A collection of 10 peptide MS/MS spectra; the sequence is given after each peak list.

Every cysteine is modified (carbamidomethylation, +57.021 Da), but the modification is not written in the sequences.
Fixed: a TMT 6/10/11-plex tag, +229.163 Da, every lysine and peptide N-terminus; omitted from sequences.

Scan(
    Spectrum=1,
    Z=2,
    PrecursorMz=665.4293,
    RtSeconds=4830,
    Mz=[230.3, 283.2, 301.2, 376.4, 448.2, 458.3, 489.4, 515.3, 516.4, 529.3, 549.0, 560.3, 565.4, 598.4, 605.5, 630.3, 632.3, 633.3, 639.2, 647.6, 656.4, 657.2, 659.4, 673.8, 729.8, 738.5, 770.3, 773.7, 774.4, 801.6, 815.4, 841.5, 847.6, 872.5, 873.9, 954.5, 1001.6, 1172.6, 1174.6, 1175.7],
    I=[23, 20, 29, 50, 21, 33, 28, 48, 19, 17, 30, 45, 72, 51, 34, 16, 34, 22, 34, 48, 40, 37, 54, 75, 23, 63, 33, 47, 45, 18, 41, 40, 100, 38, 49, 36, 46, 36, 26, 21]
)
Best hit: VEAQLALK
Confidence in the match: 0.99
Mods: only the fixed ones | Formula: C55[13C]8H110N12[15N]2O16 | Error: +0.5 ppm | Explained intensity: 29% | Cleavages seen: 6 of 7
Peak identities:
301.2 → a1
376.4 → y1
458.3 → b2
489.4 → y2
529.3 → b3
560.3 → y3
656.4 → precursor-H2O++
770.3 → b5
801.6 → y5
841.5 → b6
872.5 → y6
954.5 → b7
1001.6 → y7

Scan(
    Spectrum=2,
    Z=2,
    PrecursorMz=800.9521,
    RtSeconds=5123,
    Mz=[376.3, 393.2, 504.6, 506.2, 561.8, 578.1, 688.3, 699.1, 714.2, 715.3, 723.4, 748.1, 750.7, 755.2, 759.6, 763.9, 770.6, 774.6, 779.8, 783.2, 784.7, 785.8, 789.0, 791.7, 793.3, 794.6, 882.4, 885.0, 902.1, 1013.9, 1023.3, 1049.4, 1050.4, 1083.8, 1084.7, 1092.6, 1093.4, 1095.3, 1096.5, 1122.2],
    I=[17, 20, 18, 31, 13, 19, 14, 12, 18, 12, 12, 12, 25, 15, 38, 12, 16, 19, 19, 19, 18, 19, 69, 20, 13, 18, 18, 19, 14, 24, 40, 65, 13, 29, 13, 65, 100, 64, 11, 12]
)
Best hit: YLPLWCYK
Confidence in the match: 0.90
Mods: only the fixed ones | Formula: C73[13C]8H119N13[15N]2O16S | Error: +0.5 ppm | Explained intensity: 17% | Cleavages seen: 4 of 7 | Protein: Protein ABHD13 (Abhd13, Q80UX8)
Peak identities:
376.3 → y1
393.2 → b1
506.2 → b2
699.1 → y3
791.7 → precursor-H2O++
1095.3 → y6
1096.5 → y6 isotope

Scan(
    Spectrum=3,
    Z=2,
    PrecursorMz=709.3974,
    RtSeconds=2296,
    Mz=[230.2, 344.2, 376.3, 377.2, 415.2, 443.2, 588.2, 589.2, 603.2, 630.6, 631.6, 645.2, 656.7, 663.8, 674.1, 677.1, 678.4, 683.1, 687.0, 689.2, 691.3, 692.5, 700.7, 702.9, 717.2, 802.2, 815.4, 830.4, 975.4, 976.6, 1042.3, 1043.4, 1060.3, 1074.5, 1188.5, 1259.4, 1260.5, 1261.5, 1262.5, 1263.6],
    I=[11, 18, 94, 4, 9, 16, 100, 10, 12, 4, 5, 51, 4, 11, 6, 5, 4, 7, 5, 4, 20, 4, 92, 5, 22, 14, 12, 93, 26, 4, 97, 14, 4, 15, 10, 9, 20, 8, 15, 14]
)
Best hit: NVCNIPDK
Confidence in the match: 0.99
Mods: only the fixed ones | Formula: C55[13C]8H106N14[15N]2O18S | Error: +0.1 ppm | Explained intensity: 72% | Cleavages seen: 6 of 7 | Protein: MAM domain-containing glycosylphosphatidylinositol anchor protein 2 (Mdga2, P60755)
Peak identities:
344.2 → b1
376.3 → y1
377.2 → y1 isotope
415.2 → a2
443.2 → b2
588.2 → y3
589.2 → y3 isotope
603.2 → b3
700.7 → precursor-H2O++
717.2 → b4
815.4 → y5
830.4 → b5
975.4 → y6
1042.3 → b7
1043.4 → b7 isotope
1074.5 → y7

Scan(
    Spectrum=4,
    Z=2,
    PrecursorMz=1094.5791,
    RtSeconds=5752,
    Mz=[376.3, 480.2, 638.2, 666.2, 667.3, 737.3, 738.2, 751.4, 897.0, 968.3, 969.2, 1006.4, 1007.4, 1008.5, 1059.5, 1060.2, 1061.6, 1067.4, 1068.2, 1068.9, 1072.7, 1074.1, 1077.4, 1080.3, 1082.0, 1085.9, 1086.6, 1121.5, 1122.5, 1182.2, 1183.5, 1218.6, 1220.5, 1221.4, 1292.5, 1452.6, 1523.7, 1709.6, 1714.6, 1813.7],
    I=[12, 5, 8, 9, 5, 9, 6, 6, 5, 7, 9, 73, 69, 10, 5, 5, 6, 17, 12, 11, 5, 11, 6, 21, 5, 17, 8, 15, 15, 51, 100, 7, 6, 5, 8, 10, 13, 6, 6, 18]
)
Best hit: SYWACAVDPASYLVK
Confidence in the match: 0.99
Mods: only the fixed ones | Formula: C96[13C]8H156N20[15N]2O27S | Error: -0.2 ppm | Explained intensity: 39% | Cleavages seen: 9 of 14 | Protein: Tripartite motif-containing protein 46 (Trim46, Q7TNM2)
Peak identities:
376.3 → y1
480.2 → b2
638.2 → a3
666.2 → b3
737.3 → b4
751.4 → y4
897.0 → b5
968.3 → b6
1006.4 → y7
1067.4 → b7
1068.2 → b7 isotope
1121.5 → y8
1182.2 → b8
1220.5 → y9
1221.4 → y9 isotope

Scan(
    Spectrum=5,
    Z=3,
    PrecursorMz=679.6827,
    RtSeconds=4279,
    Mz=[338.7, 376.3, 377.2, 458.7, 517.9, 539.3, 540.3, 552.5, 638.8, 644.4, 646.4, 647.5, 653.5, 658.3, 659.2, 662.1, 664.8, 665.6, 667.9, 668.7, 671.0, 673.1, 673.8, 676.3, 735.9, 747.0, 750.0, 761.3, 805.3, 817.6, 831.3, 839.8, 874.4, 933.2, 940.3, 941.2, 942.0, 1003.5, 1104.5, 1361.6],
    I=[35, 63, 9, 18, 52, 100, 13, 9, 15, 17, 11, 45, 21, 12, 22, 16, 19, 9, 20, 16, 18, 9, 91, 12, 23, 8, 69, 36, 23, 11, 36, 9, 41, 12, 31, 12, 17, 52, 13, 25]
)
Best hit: EWSEIETQEHYK
Confidence in the match: 0.99
Mods: only the fixed ones | Formula: C86[13C]8H139N19[15N]2O29 | Error: +0.3 ppm | Explained intensity: 66% | Cleavages seen: 10 of 11 | Protein: Major facilitator superfamily domain-containing protein 8 (Mfsd8, Q8BH31)
Peak identities:
338.7 → y3++
376.3 → y1
377.2 → y1 isotope
517.9 → y6++
539.3 → y2
540.3 → y2 isotope
638.8 → y8++
673.8 → precursor-H2O+++
676.3 → y3
747.0 → y10++
750.0 → b10++
761.3 → b4
805.3 → y4
831.3 → b11++
839.8 → y11++
874.4 → b5
1003.5 → b6
1104.5 → b7
1361.6 → b9

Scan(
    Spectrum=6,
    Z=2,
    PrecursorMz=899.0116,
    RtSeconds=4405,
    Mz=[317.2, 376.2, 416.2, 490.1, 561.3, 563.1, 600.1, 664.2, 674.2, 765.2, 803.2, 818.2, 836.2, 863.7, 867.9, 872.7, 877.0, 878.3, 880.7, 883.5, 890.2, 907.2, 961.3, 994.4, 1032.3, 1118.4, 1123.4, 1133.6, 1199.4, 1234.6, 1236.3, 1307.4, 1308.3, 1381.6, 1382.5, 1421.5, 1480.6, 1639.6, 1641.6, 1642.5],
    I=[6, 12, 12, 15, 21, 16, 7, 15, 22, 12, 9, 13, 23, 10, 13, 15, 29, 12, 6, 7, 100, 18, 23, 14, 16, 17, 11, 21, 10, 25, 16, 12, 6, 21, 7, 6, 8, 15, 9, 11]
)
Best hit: SVFTTAASELANK
Confidence in the match: 0.99
Mods: only the fixed ones | Formula: C74[13C]8H135N17[15N]2O25 | Error: +0.0 ppm | Explained intensity: 75% | Cleavages seen: 12 of 12 | Protein: E3 SUMO-protein ligase RanBP2 (Ranbp2, Q9ERU9)
Peak identities:
317.2 → b1
376.2 → y1
416.2 → b2
490.1 → y2
561.3 → y3
563.1 → b3
664.2 → b4
674.2 → y4
765.2 → b5
803.2 → y5
818.2 → b6-H2O
836.2 → b6
890.2 → y6
907.2 → b7
961.3 → y7
994.4 → b8
1032.3 → y8
1123.4 → b9
1133.6 → y9
1234.6 → y10
1236.3 → b10
1307.4 → b11
1308.3 → b11 isotope
1381.6 → y11
1382.5 → y11 isotope
1421.5 → b12
1480.6 → y12

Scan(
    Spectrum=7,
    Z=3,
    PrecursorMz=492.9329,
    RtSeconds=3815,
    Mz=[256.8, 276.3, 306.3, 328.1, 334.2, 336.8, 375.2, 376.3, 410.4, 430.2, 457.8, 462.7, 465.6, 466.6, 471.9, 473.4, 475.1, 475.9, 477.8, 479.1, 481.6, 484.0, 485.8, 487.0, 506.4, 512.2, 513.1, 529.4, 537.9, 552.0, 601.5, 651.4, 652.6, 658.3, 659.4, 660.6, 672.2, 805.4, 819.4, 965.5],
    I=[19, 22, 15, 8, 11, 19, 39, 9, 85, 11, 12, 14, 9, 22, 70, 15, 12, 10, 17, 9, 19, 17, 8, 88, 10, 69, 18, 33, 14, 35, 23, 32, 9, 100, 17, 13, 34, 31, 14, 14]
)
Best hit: ISVEFCHVTR
Confidence in the match: 0.99
Mods: only the fixed ones | Formula: C62[13C]4H106N17[15N]O18S | Error: +0.7 ppm | Explained intensity: 64% | Cleavages seen: 7 of 9 | Protein: Vacuolar protein sorting-associated protein 53 homolog (Vps53, Q8CCB4)
Peak identities:
256.8 → y4++
336.8 → y5++
375.2 → y3
376.3 → y3 isotope
410.4 → y6++
430.2 → b2
487.0 → precursor-H2O+++
512.2 → y4
513.1 → y4 isotope
529.4 → b3
552.0 → b7++
601.5 → b8++
658.3 → b4
659.4 → b4 isotope
672.2 → y5
805.4 → b5
819.4 → y6
965.5 → b6

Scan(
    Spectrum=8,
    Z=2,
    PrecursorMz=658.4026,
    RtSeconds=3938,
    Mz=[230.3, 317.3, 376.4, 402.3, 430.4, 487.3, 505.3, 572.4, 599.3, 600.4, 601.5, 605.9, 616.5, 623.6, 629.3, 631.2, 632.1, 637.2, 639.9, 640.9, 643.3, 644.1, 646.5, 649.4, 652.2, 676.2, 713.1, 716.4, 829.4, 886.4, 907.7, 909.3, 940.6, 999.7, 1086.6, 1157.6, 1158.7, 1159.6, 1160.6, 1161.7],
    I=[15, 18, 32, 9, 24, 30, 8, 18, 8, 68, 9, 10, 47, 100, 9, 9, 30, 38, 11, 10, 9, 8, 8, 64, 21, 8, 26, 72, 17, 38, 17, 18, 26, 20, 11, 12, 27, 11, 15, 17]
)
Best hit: SLGLGPGEK
Confidence in the match: 0.98
Mods: only the fixed ones | Formula: C53[13C]8H104N12[15N]2O17 | Error: -0.5 ppm | Explained intensity: 46% | Cleavages seen: 6 of 8 | Protein: S1 RNA-binding domain-containing protein 1 (Srbd1, Q497V5)
Peak identities:
317.3 → b1
376.4 → y1
402.3 → a2
430.4 → b2
487.3 → b3
505.3 → y2
600.4 → b4
601.5 → b4 isotope
649.4 → precursor-H2O++
716.4 → y5
829.4 → y6
886.4 → y7
940.6 → b8
999.7 → y8

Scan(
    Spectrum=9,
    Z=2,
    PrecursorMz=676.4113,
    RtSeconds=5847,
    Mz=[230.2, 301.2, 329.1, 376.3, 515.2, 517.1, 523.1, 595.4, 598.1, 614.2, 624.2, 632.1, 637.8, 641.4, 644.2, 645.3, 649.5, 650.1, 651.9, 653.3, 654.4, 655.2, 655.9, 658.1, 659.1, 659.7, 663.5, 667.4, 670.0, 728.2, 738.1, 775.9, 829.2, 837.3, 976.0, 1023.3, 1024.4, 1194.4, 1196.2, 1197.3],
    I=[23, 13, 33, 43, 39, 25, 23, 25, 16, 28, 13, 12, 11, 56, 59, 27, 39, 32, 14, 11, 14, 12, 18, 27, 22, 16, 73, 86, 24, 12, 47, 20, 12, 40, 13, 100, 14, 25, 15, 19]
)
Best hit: VWVNTFK
Confidence in the match: 0.99
Mods: only the fixed ones | Formula: C60[13C]8H104N12[15N]2O14 | Error: +1.1 ppm | Explained intensity: 44% | Cleavages seen: 6 of 6 | Protein: Unconventional myosin-IXa (Myo9a, Q8C170)
Peak identities:
301.2 → a1
329.1 → b1
376.3 → y1
515.2 → b2
523.1 → y2
614.2 → b3
624.2 → y3
667.4 → precursor-H2O++
728.2 → b4
738.1 → y4
829.2 → b5
837.3 → y5
1023.3 → y6
1024.4 → y6 isotope

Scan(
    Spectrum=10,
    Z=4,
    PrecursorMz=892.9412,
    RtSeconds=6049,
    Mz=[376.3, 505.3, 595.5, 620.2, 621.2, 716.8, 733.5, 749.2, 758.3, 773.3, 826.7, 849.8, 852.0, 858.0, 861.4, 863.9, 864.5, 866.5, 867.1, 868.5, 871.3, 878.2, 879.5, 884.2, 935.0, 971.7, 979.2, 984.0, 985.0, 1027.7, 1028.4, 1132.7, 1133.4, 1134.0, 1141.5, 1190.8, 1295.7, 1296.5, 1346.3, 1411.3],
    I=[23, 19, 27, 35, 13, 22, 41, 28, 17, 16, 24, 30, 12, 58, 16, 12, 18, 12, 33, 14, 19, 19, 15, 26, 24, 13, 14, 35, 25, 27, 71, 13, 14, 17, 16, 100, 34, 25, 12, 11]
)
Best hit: RGDVLDYSSSGVSTNEASPLDPITEEDEK
Confidence in the match: 0.90
Mods: only the fixed ones | Formula: C145[13C]8H244N36[15N]2O59 | Error: -3.2 ppm | Explained intensity: 49% | Cleavages seen: 11 of 28
Peak identities:
376.3 → y1
505.3 → y2
595.5 → y8++
620.2 → y3
621.2 → y3 isotope
733.5 → b12++
749.2 → y4
861.4 → y5-NH3
878.2 → y5
884.2 → b15++
979.2 → y6
1028.4 → b18++
1133.4 → b20++
1190.8 → b21++
1295.7 → b23++
1346.3 → b24++

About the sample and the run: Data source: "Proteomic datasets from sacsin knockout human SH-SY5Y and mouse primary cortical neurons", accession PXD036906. This sample is of Mus musculus origin. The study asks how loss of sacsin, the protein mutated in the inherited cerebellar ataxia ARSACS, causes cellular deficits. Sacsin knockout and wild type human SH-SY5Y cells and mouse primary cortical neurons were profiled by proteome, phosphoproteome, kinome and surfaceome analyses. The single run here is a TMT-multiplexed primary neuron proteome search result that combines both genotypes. The protease used was trypsin. Tandem mass spectra were obtained by CID. Fragment tolerance: 0.5 m/z.